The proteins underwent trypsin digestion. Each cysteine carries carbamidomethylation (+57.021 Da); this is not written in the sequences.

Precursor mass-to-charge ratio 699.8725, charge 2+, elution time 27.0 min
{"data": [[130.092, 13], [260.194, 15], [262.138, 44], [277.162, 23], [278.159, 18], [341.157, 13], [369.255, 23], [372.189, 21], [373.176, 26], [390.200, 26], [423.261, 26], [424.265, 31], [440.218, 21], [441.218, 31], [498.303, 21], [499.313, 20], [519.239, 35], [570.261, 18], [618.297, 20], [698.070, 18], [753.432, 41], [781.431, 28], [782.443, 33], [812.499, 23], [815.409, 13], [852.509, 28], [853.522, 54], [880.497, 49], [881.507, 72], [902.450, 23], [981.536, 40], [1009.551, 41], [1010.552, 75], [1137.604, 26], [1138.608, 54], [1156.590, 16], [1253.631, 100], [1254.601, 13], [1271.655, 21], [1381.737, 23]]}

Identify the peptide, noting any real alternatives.
1. IVREPWVEQDK 99%

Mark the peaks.
262.138 = y2; 390.200 = y3; 519.239 = y4; 618.297 = y5; 369.255 = b3; 498.303 = b4; 781.431 = b6; 880.497 = b7; 1009.551 = b8; 1137.604 = b9; 372.189 = y3-H2O; 373.176 = y3-NH3; 852.509 = a7